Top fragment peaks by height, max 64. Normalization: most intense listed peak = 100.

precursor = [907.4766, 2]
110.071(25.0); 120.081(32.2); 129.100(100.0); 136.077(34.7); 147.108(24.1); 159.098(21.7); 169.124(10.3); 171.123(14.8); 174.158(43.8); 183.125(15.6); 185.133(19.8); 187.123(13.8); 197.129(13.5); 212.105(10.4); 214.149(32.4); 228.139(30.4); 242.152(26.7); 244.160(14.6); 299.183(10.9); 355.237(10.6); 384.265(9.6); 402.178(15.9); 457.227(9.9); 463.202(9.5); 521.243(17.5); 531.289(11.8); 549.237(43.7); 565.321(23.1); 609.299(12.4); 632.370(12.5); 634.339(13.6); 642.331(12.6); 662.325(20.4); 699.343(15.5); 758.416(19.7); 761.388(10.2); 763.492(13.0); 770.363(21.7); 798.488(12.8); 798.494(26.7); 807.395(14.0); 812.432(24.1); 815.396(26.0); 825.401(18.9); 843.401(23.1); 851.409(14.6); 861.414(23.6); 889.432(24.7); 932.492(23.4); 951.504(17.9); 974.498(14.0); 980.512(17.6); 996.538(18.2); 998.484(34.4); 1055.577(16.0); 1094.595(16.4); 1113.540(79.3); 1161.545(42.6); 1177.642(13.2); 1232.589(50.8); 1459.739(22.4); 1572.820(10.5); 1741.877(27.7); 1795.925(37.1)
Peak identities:
- 699.343: y6
- 770.363: y7 +A
- 998.484: y9 +LD
- 1161.545: y10 +Y
- 1232.589: y11 +A
- 1459.739: y13 +NL
- 1572.820: y14 +L
- 242.152: b2 +QL
- 355.237: b3 +L
- 136.077: Y immonium
Sequence: QLLNLAYLDATNSSYK, probability 70%; else something unlisted, probability 30%
Measured neutral mass: 1812.939 Da

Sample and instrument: The protein sample was treated with trypsin for digestion.